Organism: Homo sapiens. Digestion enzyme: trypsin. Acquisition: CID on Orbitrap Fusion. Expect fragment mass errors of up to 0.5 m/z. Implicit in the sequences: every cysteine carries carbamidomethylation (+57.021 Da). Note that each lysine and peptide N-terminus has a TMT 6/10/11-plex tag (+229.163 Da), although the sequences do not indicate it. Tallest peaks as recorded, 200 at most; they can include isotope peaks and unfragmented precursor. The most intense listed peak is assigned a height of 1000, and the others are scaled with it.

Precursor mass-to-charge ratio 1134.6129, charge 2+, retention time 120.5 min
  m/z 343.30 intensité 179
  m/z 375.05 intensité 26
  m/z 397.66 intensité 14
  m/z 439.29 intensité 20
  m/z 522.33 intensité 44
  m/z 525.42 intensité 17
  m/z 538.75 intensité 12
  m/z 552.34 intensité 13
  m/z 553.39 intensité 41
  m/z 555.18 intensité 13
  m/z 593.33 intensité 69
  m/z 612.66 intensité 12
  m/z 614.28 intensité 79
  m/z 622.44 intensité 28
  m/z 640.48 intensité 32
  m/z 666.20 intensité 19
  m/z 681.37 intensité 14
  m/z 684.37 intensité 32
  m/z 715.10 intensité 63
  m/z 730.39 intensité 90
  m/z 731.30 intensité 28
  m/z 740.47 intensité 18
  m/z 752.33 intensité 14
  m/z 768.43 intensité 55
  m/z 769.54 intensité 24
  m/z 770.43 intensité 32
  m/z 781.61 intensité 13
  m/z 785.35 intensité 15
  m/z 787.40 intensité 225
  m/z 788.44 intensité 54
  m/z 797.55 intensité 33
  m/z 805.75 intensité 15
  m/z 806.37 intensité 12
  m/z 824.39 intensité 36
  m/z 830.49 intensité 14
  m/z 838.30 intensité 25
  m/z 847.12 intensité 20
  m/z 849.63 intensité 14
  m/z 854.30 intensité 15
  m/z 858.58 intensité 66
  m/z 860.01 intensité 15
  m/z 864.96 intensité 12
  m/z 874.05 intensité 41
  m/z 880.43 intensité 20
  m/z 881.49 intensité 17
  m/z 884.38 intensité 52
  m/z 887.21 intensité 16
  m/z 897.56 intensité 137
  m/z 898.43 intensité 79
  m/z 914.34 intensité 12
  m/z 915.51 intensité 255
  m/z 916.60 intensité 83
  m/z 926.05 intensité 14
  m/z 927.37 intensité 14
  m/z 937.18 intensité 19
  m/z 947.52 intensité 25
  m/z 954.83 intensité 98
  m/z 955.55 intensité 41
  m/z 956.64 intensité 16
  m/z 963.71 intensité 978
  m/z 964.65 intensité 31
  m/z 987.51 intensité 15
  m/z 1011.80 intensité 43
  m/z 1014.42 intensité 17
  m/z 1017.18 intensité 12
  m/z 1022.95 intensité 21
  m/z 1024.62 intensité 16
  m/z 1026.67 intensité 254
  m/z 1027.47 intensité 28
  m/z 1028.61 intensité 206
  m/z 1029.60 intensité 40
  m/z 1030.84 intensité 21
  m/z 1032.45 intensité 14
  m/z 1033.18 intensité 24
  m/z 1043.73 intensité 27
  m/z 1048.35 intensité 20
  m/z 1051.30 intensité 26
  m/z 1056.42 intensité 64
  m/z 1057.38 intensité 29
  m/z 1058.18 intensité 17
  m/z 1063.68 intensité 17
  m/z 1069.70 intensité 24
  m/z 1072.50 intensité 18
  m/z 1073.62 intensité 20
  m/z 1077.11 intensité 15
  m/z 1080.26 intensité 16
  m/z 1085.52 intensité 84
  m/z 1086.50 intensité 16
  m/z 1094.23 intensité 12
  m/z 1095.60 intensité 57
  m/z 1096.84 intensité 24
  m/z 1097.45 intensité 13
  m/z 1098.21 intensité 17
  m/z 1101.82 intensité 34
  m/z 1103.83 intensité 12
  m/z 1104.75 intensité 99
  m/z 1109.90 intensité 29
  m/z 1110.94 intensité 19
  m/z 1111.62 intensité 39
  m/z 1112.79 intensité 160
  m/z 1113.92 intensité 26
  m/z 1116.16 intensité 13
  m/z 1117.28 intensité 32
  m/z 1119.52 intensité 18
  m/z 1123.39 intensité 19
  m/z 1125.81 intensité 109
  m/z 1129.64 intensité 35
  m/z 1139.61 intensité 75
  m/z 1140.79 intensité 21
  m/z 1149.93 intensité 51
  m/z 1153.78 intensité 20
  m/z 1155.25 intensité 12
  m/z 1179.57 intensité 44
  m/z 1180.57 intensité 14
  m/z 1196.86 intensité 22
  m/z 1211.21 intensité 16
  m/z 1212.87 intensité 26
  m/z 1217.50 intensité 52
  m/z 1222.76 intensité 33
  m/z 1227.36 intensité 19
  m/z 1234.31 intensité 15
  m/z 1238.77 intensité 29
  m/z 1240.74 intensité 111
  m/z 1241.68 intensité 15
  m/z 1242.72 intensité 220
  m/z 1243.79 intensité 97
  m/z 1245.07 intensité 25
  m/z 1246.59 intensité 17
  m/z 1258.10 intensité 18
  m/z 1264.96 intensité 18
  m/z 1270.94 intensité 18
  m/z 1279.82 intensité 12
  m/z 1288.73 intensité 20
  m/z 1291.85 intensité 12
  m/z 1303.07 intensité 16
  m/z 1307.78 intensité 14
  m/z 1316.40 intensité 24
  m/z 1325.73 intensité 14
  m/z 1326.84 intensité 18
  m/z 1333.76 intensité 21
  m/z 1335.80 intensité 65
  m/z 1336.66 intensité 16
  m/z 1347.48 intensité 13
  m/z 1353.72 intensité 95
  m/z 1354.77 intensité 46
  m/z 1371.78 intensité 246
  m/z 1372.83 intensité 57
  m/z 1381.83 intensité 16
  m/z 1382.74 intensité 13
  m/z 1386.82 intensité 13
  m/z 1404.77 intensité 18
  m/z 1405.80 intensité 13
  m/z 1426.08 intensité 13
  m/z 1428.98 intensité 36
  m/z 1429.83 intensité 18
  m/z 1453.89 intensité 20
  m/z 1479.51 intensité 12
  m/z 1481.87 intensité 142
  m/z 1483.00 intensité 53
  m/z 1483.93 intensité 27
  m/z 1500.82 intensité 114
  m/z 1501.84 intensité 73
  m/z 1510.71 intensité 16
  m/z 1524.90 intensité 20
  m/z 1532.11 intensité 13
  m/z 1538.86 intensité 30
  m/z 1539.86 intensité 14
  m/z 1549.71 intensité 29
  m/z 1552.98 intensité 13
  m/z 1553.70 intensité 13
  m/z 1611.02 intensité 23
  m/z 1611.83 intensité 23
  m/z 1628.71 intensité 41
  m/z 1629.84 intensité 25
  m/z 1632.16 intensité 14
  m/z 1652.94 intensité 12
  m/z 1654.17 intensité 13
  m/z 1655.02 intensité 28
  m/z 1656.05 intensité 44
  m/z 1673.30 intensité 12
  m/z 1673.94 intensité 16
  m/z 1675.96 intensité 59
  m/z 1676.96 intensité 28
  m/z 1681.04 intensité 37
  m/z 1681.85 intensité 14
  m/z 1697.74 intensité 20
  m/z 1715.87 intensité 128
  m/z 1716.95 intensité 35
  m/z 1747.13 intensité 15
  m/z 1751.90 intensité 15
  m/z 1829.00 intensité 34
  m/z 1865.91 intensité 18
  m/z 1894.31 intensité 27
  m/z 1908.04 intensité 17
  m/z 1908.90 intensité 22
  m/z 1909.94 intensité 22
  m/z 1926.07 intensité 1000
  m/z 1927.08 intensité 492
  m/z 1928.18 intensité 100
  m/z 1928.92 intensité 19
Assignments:
522.33  y4
593.33  y5 +A
730.39  y6 +H
787.40  y7 +G
915.51  y8 +Q
1028.61  y9 +L
1129.64  y10 +T
1242.72  y11 +I
1371.78  y12 +E
1500.82  y13 +E
1715.87  y15 +SQ
858.58  y15++
1829.00  y16 +L
1926.07  y17 +P
963.71  y17++
343.30  b1 +I
553.39  b3 +PL
640.48  b4 +S
768.43  b5 +Q
897.56  b6 +E
1026.67  b7 +E
1139.61  b8 +I
1240.74  b9 +T
1481.87  b11 +LQ
1538.86  b12 +G
1675.96  b13 +H
770.43  y7-NH3
1908.90  y17-NH3
622.44  b4-H2O
1222.76  b9-H2O
1335.80  b10-H2O
1453.89  a11
1353.72  y12-H2O or b10
1125.81  p-H2O++
731.30  y6 isotope
769.54  b5 isotope
788.44  y7 isotope
916.60  y8 isotope
1027.47  b7 isotope
1029.60  y9 isotope
1140.79  b8 isotope
1241.68  b9 isotope
1243.79  y11 isotope
1336.66  b10-H2O isotope
1372.83  y12 isotope
1483.00  b11 isotope
1501.84  y13 isotope
1539.86  b12 isotope
1676.96  b13 isotope
1716.95  y15 isotope
1909.94  y17-NH3 isotope
1927.08  y17 isotope
Candidates, best first:
1. IPLSQEEITLQGHAFEAR (prob. 0.99)
Modifications: only the fixed ones; Error: -0.0 ppm; Share of listed intensity explained: 63%; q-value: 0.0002; Source protein: Methylcrotonoyl-CoA carboxylase subunit alpha, mitochondrial (MCCC1, Q96RQ3); Protein positions: 368-385; Taxon: Homo sapiens; Measured neutral mass: 2267.211 Da; Order not shown by the fragments: F15-R18